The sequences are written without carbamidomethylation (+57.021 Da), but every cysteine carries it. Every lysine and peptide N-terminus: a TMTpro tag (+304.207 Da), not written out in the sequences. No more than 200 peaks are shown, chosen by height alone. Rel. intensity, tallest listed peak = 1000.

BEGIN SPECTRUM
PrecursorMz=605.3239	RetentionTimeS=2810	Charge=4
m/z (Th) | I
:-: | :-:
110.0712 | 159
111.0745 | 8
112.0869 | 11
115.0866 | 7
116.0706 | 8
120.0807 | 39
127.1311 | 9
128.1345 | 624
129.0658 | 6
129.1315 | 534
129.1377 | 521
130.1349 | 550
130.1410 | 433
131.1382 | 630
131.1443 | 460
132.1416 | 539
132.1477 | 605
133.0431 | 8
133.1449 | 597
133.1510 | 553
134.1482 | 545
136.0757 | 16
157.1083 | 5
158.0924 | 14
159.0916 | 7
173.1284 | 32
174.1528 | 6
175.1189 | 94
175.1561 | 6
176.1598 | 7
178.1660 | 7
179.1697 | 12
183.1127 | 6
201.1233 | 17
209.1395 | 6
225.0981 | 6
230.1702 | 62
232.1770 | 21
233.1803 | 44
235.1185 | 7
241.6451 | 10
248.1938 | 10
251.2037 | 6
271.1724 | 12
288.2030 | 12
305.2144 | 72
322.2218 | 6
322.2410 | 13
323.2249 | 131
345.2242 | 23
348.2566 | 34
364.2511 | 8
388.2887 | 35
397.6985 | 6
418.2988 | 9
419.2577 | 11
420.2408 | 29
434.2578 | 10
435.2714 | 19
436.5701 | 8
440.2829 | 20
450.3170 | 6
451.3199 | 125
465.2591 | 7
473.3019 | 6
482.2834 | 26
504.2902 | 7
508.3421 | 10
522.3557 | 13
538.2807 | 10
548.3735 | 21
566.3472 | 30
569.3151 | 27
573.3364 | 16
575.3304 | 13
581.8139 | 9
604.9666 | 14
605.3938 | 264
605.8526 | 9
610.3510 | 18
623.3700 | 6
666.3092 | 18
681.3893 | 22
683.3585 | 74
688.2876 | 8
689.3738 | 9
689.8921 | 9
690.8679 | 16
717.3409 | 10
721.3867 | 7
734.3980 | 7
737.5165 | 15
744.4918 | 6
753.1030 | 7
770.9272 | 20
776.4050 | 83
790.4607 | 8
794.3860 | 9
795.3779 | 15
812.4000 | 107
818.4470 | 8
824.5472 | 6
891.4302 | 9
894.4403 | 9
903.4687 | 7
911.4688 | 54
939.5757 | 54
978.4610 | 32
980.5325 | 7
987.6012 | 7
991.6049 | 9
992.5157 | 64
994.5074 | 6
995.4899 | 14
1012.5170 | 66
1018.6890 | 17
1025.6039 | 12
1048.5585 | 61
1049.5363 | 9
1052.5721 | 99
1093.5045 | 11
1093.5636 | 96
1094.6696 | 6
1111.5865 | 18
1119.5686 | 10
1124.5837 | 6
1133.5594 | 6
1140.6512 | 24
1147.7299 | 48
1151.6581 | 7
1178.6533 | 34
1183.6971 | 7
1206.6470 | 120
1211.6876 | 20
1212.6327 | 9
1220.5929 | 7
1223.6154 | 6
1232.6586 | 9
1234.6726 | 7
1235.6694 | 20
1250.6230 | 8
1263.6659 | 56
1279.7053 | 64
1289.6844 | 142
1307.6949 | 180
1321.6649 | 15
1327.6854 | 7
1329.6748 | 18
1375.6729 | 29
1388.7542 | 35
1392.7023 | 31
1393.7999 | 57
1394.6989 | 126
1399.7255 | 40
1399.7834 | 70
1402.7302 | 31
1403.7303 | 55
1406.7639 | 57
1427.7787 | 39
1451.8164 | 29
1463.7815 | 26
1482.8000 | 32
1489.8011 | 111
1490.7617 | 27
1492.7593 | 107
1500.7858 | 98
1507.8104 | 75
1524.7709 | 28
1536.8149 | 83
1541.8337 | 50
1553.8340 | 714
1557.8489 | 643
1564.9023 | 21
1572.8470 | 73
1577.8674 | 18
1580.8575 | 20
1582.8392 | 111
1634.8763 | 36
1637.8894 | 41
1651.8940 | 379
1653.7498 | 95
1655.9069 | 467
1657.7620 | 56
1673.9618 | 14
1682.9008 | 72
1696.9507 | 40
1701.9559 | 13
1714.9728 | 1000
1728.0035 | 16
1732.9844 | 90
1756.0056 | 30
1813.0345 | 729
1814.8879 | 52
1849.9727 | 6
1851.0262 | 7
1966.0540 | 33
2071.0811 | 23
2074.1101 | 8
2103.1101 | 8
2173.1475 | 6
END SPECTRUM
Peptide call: MRPSTDTLTVTVENSHGLR
Match probability: 99%
Other possibilities: none
PTMs: only the fixed ones
Molecular formula: C95[13C]7H173N29[15N]2O34S
Theoretical neutral mass: 2417.2657 Da
Mass error: +0.3 ppm
Matched intensity: 52%
Bonds covered: 13 of 18
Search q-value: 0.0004
Neutral mass: 2417.266 Da
Order taken from the database: M1-D6
Peak assignments: y1 175.1189, y2 288.2030, y3 345.2242, y4 482.2834, y4^2 241.6451, y5 569.3151, y6 683.3585, y7 812.4000, y8 911.4688, y9 1012.5170, y10 1111.5865, y11 1212.6327, b6 992.5157, b7 1093.5636, b8 1206.6470, b9 1307.6949, b10 1406.7639, b11 1507.8104, b14 1849.9727, y1-H2O 157.1083, y1-NH3 158.0924, y4-NH3 465.2591, y7-H2O 794.3860, y7-NH3 795.3779, y7-H2O^2 397.6985, y8-NH3 894.4403, y9-H2O 994.5074, y9-NH3 995.4899, y14-NH3 1524.7709, b2-NH3 575.3304, b7-H2O^2 538.2807, b9-H2O 1289.6844, b10-H2O 1388.7542, b11-H2O 1489.8011, a8 1178.6533, a9 1279.7053, imm H 110.0712, imm R-NH3 112.0869, whole tag 305.2144, tag reporter 127.1311, tag reporter 128.1345, tag reporter 129.1315, tag reporter 129.1377, tag reporter 130.1349, tag reporter 130.1410, tag reporter 131.1382, tag reporter 131.1443, tag reporter 132.1416, tag reporter 132.1477, tag reporter 133.1449, tag reporter 133.1510, tag reporter 134.1482, imm H iso1 111.0745

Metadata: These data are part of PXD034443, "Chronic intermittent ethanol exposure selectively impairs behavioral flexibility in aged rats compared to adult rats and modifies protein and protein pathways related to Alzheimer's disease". The sample analysed here came from Rattus norvegicus. Conditions of this sample: material: hippocampus; time: aged (70 weeks old at start); tmt mix: ethanol gavage and water gavage rats; fraction: 1. enzyme=trypsin. The instrument was Q Exactive HF.